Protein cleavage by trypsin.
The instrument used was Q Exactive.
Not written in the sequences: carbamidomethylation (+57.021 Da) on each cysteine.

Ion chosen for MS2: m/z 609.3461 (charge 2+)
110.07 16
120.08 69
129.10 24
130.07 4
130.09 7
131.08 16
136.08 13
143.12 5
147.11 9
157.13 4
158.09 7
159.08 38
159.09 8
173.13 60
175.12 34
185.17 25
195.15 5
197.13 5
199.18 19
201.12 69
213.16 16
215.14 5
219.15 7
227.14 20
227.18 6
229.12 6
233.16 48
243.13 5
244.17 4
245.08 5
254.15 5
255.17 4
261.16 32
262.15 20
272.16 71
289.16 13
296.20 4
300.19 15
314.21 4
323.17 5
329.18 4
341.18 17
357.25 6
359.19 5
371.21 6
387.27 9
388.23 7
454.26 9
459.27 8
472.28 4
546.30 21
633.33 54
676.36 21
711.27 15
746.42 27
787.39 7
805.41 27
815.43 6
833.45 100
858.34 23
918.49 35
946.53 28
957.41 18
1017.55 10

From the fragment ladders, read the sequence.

The precursor sits at m/z 609.3461 with charge 2+, so the neutral mass is 1216.678 Da.

y ions, from the C-terminus, starting at water plus a proton (19.018):
y1 175.12: +156.10 = R
y 289.16: +114.04 = maybe N, or G + G
y 388.23: +99.07 = V
y 459.27: +71.04 = A
y 546.30: +87.03 = S
y 633.33: +87.03 = S
y 746.42: +113.09 = L/I
y 833.45: +87.03 = S
y 946.53: +113.08 = L/I
From: last y ion; to: whole peptide (MH+); difference: 271.15 = a stretch of undetermined residues

b fragments, read from the N-terminus, starting with one proton (1.007):
b2 159.08: +158.07 = a gap (could be A + S, or G + T, in either order)
b3 272.16: +113.08 = L/I
b5 472.28: +200.12 = a gap (could be L/I + S, or T + V, in either order)

Result: <158.07>LLSLSSAV<114.04>R, incomplete where a mass is shown. L is written for L/I.

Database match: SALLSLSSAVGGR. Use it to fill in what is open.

SA weighs 158.069, for the gap of 158.07.
GG weighs 114.043, for the gap of 114.04.
Total: 1216.678 Da calculated, 1216.678 Da from the precursor.

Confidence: very strong
Matched peaks: 833.45 -> y9, 272.16 -> b3, 633.33 -> y7, 159.08 -> b2, 175.12 -> y1, 946.53 -> y10, 746.42 -> y8, 546.30 -> y6, 131.08 -> a2, 289.16 -> y3, 454.26 -> b5-H2O, 459.27 -> y5, 158.09 -> y1-NH3, 388.23 -> y4, 815.43 -> y9-H2O, 371.21 -> y4-NH3, 254.15 -> b3-H2O, 359.19 -> int LSSA, 472.28 -> b5, 296.20 -> int LLS-H2O, 314.21 -> int LLS, 244.17 -> a3